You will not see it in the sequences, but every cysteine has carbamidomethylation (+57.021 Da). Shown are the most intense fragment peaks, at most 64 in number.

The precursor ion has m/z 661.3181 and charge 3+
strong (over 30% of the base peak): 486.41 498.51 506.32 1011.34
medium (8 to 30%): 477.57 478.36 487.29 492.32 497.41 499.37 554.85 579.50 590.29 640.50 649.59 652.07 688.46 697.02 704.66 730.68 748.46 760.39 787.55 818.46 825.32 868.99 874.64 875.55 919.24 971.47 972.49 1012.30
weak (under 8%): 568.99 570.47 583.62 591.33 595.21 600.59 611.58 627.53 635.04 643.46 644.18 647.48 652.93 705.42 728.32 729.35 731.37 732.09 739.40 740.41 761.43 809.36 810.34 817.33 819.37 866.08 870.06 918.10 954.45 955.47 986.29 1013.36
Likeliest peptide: DTHQLDDWPNGLGWLSK
Est. probability: 0.99
Modifications: none; Formula: C89H128N24O28; Monoisotopic mass: 1980.9330 Da; Mass error: -0.3 ppm; Share of listed intensity explained: 44%; Bond coverage: 8 of 16; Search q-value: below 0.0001; Observed mass: 1980.932 Da
Assignments: 486.41 y9(2+) | 506.32 b8(2+) | 554.85 b9(2+) | 579.50 y10(2+) | 590.29 y5 | 591.33 y5 iso1 | 595.21 b5 | 640.50 b11(2+) | 697.02 b12(2+) | 760.39 y7 | 761.43 y7 iso1 | 818.46 b14(2+) | 825.32 b7 | 971.47 y9 | 972.49 y9 iso1 | 1011.34 b8 | 1012.30 b8 iso1

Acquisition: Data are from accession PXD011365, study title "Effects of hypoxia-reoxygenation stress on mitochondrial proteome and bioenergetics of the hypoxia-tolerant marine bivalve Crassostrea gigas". The sample comes from Magallana gigas. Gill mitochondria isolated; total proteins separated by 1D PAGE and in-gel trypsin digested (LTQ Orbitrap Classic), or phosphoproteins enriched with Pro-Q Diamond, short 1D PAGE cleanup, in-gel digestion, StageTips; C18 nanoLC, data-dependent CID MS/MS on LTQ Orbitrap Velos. The proteins were cleaved with trypsin. Low-resolution MS/MS; allow 0.5 m/z on fragment masses.